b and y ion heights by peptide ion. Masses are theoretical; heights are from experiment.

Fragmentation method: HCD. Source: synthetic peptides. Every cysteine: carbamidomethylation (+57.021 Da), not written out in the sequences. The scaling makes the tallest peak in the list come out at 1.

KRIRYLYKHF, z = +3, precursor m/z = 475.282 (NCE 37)
  m/z = 166.086, abundance = 0.260, label = y1
  m/z = 277.698, abundance = 0.090, label = b4 2+
  m/z = 285.203, abundance = 0.040, label = b2
  m/z = 303.145, abundance = 0.280, label = y2
  m/z = 359.230, abundance = 0.020, label = b5 2+
  m/z = 415.772, abundance = 0.040, label = b6 2+
  m/z = 497.303, abundance = 0.220, label = b7 2+
  m/z = 561.351, abundance = 1.000, label = b8 2+
  m/z = 594.303, abundance = 0.010, label = y4
  m/z = 629.880, abundance = 0.020, label = b9 2+
  m/z = 830.536, abundance = 0.010, label = b6
  m/z = 993.599, abundance = 0.080, label = b7
  m/z = 1121.694, abundance = 0.040, label = b8

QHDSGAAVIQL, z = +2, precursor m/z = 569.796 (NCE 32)
  m/z = 132.102, abundance = 0.120, label = y1
  m/z = 260.160, abundance = 0.260, label = y2
  m/z = 266.125, abundance = 0.050, label = b2
  m/z = 334.143, abundance = 0.070, label = b7 2+
  m/z = 373.245, abundance = 0.060, label = y3
  m/z = 381.152, abundance = 0.030, label = b3
  m/z = 383.678, abundance = 0.080, label = b8 2+
  m/z = 440.220, abundance = 0.020, label = b9 2+
  m/z = 468.184, abundance = 0.030, label = b4
  m/z = 525.205, abundance = 0.020, label = b5
  m/z = 596.242, abundance = 0.120, label = b6
  m/z = 667.279, abundance = 0.640, label = b7
  m/z = 766.348, abundance = 1.000, label = b8
  m/z = 879.432, abundance = 0.270, label = b9
  m/z = 1007.490, abundance = 0.030, label = b10

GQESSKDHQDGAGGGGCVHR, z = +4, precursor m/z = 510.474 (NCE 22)
  m/z = 175.119, abundance = 0.034, label = y1
  m/z = 186.087, abundance = 0.271, label = b2
  m/z = 312.178, abundance = 0.136, label = y2
  m/z = 314.653, abundance = 0.051, label = y5 2+
  m/z = 315.130, abundance = 0.051, label = b3
  m/z = 343.164, abundance = 0.034, label = y6 2+
  m/z = 371.674, abundance = 0.034, label = y7 2+
  m/z = 390.840, abundance = 0.068, label = y12 3+
  m/z = 400.185, abundance = 0.102, label = y8 2+
  m/z = 411.246, abundance = 0.102, label = y3
  m/z = 435.191, abundance = 0.102, label = b8 2+
  m/z = 436.527, abundance = 0.085, label = y13 3+
  m/z = 452.192, abundance = 0.017, label = b14 3+
  m/z = 464.214, abundance = 0.169, label = y10 2+
  m/z = 471.199, abundance = 0.034, label = b15 3+
  m/z = 474.869, abundance = 0.034, label = y14 3+
  m/z = 490.206, abundance = 0.051, label = b16 3+
  m/z = 499.220, abundance = 0.254, label = b9 2+
  m/z = 517.567, abundance = 0.051, label = y15 3+
  m/z = 521.728, abundance = 0.237, label = y11 2+
  m/z = 546.578, abundance = 0.085, label = y16 3+
  m/z = 556.734, abundance = 0.169, label = b10 2+
  m/z = 575.589, abundance = 0.525, label = y17 3+
  m/z = 585.757, abundance = 0.085, label = y12 2+
  m/z = 618.603, abundance = 1.000, label = y18 3+
  m/z = 620.763, abundance = 0.034, label = b12 2+
  m/z = 622.259, abundance = 0.085, label = b19 3+
  m/z = 677.785, abundance = 0.051, label = b14 2+
  m/z = 706.295, abundance = 0.051, label = b15 2+
  m/z = 734.806, abundance = 0.102, label = b16 2+
  m/z = 799.363, abundance = 0.034, label = y8
  m/z = 814.821, abundance = 0.085, label = b17 2+
  m/z = 864.356, abundance = 0.034, label = b18 2+
  m/z = 869.375, abundance = 0.051, label = b8

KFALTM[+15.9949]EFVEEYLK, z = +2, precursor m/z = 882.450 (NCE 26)
  m/z = 147.113, abundance = 0.688, label = y1
  m/z = 260.197, abundance = 0.500, label = y2
  m/z = 276.171, abundance = 0.500, label = b2
  m/z = 347.208, abundance = 0.188, label = b3
  m/z = 423.260, abundance = 0.250, label = y3
  m/z = 460.292, abundance = 0.688, label = b4
  m/z = 552.303, abundance = 0.375, label = y4
  m/z = 671.323, abundance = 0.500, label = b11 2+
  m/z = 681.345, abundance = 0.188, label = y5
  m/z = 780.414, abundance = 0.375, label = y6
  m/z = 818.402, abundance = 0.375, label = y13 2+
  m/z = 837.417, abundance = 0.125, label = b7
  m/z = 927.482, abundance = 0.125, label = y7
  m/z = 1056.525, abundance = 0.188, label = y8
  m/z = 1083.554, abundance = 0.250, label = b9
  m/z = 1203.560, abundance = 0.500, label = y9
  m/z = 1212.597, abundance = 0.188, label = b10
  m/z = 1304.608, abundance = 1.000, label = y10
  m/z = 1341.640, abundance = 0.688, label = b11
  m/z = 1488.729, abundance = 0.625, label = y12
  m/z = 1504.703, abundance = 0.188, label = b12

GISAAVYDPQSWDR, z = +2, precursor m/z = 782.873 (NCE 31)
  m/z = 171.113, abundance = 0.120, label = b2
  m/z = 175.119, abundance = 0.120, label = y1
  m/z = 258.145, abundance = 0.120, label = b3
  m/z = 290.146, abundance = 0.020, label = y2
  m/z = 329.182, abundance = 0.120, label = b4
  m/z = 400.219, abundance = 0.190, label = b5
  m/z = 476.225, abundance = 0.020, label = y3
  m/z = 499.287, abundance = 0.080, label = b6
  m/z = 563.257, abundance = 0.020, label = y4
  m/z = 691.316, abundance = 0.020, label = y5
  m/z = 788.369, abundance = 1.000, label = y6
  m/z = 903.396, abundance = 0.270, label = y7
  m/z = 1066.459, abundance = 0.590, label = y8
  m/z = 1165.527, abundance = 0.320, label = y9
  m/z = 1236.564, abundance = 0.170, label = y10
  m/z = 1307.601, abundance = 0.020, label = y11
  m/z = 1394.634, abundance = 0.050, label = y12

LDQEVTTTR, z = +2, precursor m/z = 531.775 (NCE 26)
  m/z = 175.119, abundance = 0.040, label = y1
  m/z = 229.118, abundance = 0.320, label = b2
  m/z = 276.167, abundance = 0.100, label = y2
  m/z = 289.169, abundance = 0.030, label = y5 2+
  m/z = 357.177, abundance = 0.290, label = b3
  m/z = 377.214, abundance = 0.270, label = y3
  m/z = 417.719, abundance = 0.530, label = y7 2+
  m/z = 475.233, abundance = 0.110, label = y8 2+
  m/z = 478.262, abundance = 1.000, label = y4
  m/z = 486.219, abundance = 0.270, label = b4
  m/z = 577.330, abundance = 0.810, label = y5
  m/z = 585.288, abundance = 0.150, label = b5
  m/z = 686.336, abundance = 0.040, label = b6
  m/z = 706.373, abundance = 0.810, label = y6
  m/z = 834.432, abundance = 0.530, label = y7
  m/z = 949.458, abundance = 0.510, label = y8

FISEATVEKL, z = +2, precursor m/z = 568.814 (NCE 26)
  m/z = 260.197, abundance = 0.050, label = y2
  m/z = 261.160, abundance = 0.230, label = b2
  m/z = 348.192, abundance = 0.030, label = b3
  m/z = 389.239, abundance = 0.040, label = y3
  m/z = 477.234, abundance = 0.010, label = b4
  m/z = 488.308, abundance = 0.030, label = y4
  m/z = 495.279, abundance = 0.010, label = y9 2+
  m/z = 589.356, abundance = 0.050, label = y5
  m/z = 660.393, abundance = 0.090, label = y6
  m/z = 789.435, abundance = 0.060, label = y7
  m/z = 876.467, abundance = 1.000, label = y8
  m/z = 989.551, abundance = 0.050, label = y9

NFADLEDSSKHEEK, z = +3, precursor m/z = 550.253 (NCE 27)
  m/z = 147.113, abundance = 0.030, label = y1
  m/z = 262.119, abundance = 0.130, label = b2
  m/z = 276.155, abundance = 0.040, label = y2
  m/z = 333.156, abundance = 0.030, label = b3
  m/z = 405.198, abundance = 0.010, label = y3
  m/z = 422.712, abundance = 0.030, label = y7 2+
  m/z = 480.225, abundance = 0.030, label = y8 2+
  m/z = 542.257, abundance = 0.050, label = y4
  m/z = 544.746, abundance = 0.070, label = y9 2+
  m/z = 601.288, abundance = 0.160, label = y10 2+
  m/z = 658.802, abundance = 0.380, label = y11 2+
  m/z = 687.302, abundance = 0.010, label = b12 2+
  m/z = 694.320, abundance = 1.000, label = y12 2+
  m/z = 757.384, abundance = 0.010, label = y6
  m/z = 767.855, abundance = 0.100, label = y13 2+
  m/z = 844.416, abundance = 0.020, label = y7
  m/z = 959.443, abundance = 0.020, label = y8
  m/z = 1088.485, abundance = 0.020, label = y9

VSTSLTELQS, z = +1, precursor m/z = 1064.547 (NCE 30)
  m/z = 187.108, abundance = 0.208, label = b2
  m/z = 234.108, abundance = 0.736, label = y2
  m/z = 347.193, abundance = 0.566, label = y3
  m/z = 375.187, abundance = 0.245, label = b4
  m/z = 476.235, abundance = 0.226, label = y4
  m/z = 488.271, abundance = 0.528, label = b5
  m/z = 577.283, abundance = 0.302, label = y5
  m/z = 589.319, abundance = 0.472, label = b6
  m/z = 690.367, abundance = 0.358, label = y6
  m/z = 718.362, abundance = 1.000, label = b7
  m/z = 777.399, abundance = 0.208, label = y7
  m/z = 831.446, abundance = 0.642, label = b8